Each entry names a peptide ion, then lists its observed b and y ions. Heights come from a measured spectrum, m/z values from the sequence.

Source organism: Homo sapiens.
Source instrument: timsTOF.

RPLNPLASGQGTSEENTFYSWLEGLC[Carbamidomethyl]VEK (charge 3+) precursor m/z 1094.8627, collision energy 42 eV
<peaks>
834.4026 100 (y7)
1225.0928 88 (b22++)
692.3343 82 (y11++)
254.1611 79 (b2)
762.4621 72 (b7)
1031.9951 65 (b19++)
648.3385 62 (y5)
704.8626 59 (b14++)
876.9292 56 (b17++)
517.7907 55 (b10++)
849.4941 55 (b8)
1045.9724 55 (y17++)
769.3839 53 (b15++)
1220.5980 53 (y10)
950.4634 51 (b18++)
367.2452 49 (b3)
481.2881 49 (b4)
1168.5508 49 (b21++)
691.4250 40 (b6)
1454.6821 35 (b26++)
1289.6140 33 (b23++)
1383.6613 32 (y11)
1192.6433 31 (b12)
535.2545 28 (y4)
705.3600 28 (y6)
375.2238 22 (y3)
947.4866 22 (y8)
1091.5956 16 (b11)
1133.5659 15 (y9)
1034.5741 14 (b10)
1530.7297 7 (y12)
816.3923 6 (y13++)
</peaks>

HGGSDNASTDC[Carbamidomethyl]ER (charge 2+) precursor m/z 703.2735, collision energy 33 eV
<peaks>
1268.4808 100 (y12)
568.2110 76 (b6)
579.2191 60 (y4)
767.2988 34 (y6)
1211.4594 34 (y11)
454.1681 33 (b5)
838.3359 9 (y7)
</peaks>

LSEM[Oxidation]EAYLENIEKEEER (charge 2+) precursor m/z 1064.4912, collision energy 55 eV
<peaks>
477.2014 100 (b4)
562.2467 75 (y4)
1175.5538 57 (y9)
840.3444 48 (b7)
1288.6379 46 (y10)
1046.5112 10 (y8)
</peaks>

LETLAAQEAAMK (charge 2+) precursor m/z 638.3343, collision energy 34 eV
<peaks>
677.3287 100 (y6)
748.3658 88 (y7)
243.1339 83 (b2)
1162.5773 76 (y11)
344.1816 74 (b3)
599.3399 61 (b6)
1033.5347 53 (y10)
932.4870 47 (y9)
528.3028 14 (b5)
</peaks>

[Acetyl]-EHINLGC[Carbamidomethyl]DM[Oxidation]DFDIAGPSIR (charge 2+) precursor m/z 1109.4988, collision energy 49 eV
<peaks>
529.3093 100 (y5)
472.2878 63 (y4)
975.5258 53 (y9)
713.4304 50 (y7)
600.3464 40 (y6)
828.4574 9 (y8)
</peaks>

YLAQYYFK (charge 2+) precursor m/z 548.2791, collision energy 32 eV
<peaks>
457.2445 100 (y3)
819.4036 78 (y6)
476.2504 73 (b4)
348.1918 67 (b3)
620.3079 60 (y4)
294.1812 59 (y2)
932.4876 56 (y7)
748.3665 26 (y5)
</peaks>

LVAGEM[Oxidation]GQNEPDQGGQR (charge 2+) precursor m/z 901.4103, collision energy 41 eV
<peaks>
417.2205 100 (y4)
545.2791 96 (y5)
757.3588 92 (y7)
886.4013 43 (y8)
1185.5243 42 (y11)
1045.4619 37 (b10)
1000.4443 27 (y9)
617.2963 25 (b6)
802.3763 11 (b8)
1518.6238 7 (y14)
</peaks>

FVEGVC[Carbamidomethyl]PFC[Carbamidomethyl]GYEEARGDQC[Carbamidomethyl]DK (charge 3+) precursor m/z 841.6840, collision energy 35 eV
<peaks>
433.2082 100 (b4)
1138.9539 60 (y19++)
916.3723 59 (y15++)
996.3877 56 (y16++)
550.2290 53 (y4)
722.2774 51 (y6)
714.2964 50 (y12++)
532.2766 50 (b5)
376.1867 47 (b3)
867.8459 42 (y14++)
1074.4326 39 (y18++)
949.4156 38 (y8)
692.3073 29 (b6)
247.1441 28 (b2)
1045.9219 26 (y17++)
1427.5856 15 (y12)
</peaks>

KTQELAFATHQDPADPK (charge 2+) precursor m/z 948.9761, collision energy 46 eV
<peaks>
487.2511 100 (b4)
818.4407 73 (b7)
600.3351 43 (b5)
889.4778 43 (b8)
527.2824 28 (y5)
1008.4745 24 (y9)
642.3093 20 (y6)
1410.7012 10 (y13)
</peaks>

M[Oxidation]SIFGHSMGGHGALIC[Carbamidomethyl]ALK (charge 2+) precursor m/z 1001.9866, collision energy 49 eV
<peaks>
348.1588 100 (b3)
776.3396 89 (b7)
604.3487 83 (y5)
845.4913 80 (y8)
331.2340 70 (y3)
1158.4819 67 (b11)
491.2646 51 (y4)
982.5502 41 (y9)
</peaks>

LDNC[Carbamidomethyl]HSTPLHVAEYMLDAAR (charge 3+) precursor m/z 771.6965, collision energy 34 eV
<peaks>
637.8010 100 (b11++)
588.2667 97 (b10++)
819.3725 80 (b14++)
837.4194 75 (y15++)
905.9489 71 (y16++)
968.4506 71 (y8)
1042.9857 67 (y18++)
737.8408 62 (b13++)
640.2508 55 (b5)
1138.5562 48 (y10)
998.9482 47 (b17++)
1038.4673 46 (b9)
673.3195 44 (b12++)
1039.4877 40 (y9)
676.3447 36 (y6)
432.2201 34 (y4)
545.3042 32 (y5)
503.1919 31 (b4)
727.2828 29 (b6)
638.3112 28 (y11++)
828.3305 23 (b7)
839.4080 9 (y7)
</peaks>

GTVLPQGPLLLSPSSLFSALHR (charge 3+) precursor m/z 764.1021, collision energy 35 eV
<peaks>
371.2289 100 (b4)
960.5387 59 (y18++)
843.4835 57 (y7)
468.2816 55 (b5)
657.8619 52 (y12++)
730.3995 50 (y6)
819.4723 48 (y15++)
863.4985 43 (b9)
583.3311 41 (y5)
847.9830 40 (y16++)
653.3617 35 (b7)
1017.5476 34 (y9)
1201.6324 31 (y11)
1114.6003 12 (y10)
</peaks>

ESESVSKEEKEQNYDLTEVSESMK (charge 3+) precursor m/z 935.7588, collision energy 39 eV
<peaks>
948.4289 100 (b16++)
891.8868 90 (b15++)
631.7910 64 (b11++)
809.3710 63 (y7)
1023.5027 63 (y9)
532.2249 43 (b5)
581.2599 38 (y5)
1138.5297 28 (y10)
910.4186 10 (y8)
</peaks>

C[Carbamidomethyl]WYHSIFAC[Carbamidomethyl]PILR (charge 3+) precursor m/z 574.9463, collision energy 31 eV
<peaks>
438.7416 100 (y7++)
734.2715 99 (b5)
498.3398 92 (y4)
647.2395 59 (b4)
510.1806 51 (b3)
367.6394 49 (b5++)
729.4076 49 (y6)
658.3705 24 (y5)
</peaks>